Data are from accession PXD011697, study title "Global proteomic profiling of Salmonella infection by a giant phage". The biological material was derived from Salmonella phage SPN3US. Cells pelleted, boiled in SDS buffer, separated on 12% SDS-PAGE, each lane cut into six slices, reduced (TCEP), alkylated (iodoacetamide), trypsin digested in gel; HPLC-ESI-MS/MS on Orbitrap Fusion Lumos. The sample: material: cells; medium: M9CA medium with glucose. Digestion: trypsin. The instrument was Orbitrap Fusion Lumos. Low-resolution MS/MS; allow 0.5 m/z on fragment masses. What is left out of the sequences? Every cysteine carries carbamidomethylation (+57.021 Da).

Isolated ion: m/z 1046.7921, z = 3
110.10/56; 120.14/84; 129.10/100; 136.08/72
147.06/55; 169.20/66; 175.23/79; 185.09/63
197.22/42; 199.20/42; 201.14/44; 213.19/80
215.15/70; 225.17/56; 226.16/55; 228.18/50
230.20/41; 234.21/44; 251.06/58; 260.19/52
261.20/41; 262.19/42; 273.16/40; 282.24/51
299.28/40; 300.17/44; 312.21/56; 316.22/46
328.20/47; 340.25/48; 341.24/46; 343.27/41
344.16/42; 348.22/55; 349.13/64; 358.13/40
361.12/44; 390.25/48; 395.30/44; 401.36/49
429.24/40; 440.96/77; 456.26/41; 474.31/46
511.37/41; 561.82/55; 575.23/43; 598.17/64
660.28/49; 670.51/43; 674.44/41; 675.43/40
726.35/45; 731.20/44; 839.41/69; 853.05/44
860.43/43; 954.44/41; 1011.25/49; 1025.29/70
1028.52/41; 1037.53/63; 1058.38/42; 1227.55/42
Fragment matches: {"y1": 147.06, "y4": 348.22, "y6": 598.17, "y7": 726.35, "y8": 839.41, "y9": 954.44, "y12": 1227.55, "b3": 349.13, "y1-H2O": 129.10, "Imm-F": 120.14, "Imm-Y": 136.08}
Candidates: {"YNAEDLNSGFGGM(ox)GSFTFTTADIQSYSGGK": 0.90}
Chemical formula: C136H196N34O50S
Intensity explained: 21%
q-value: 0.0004
Precursor neutral mass: 3137.354 Da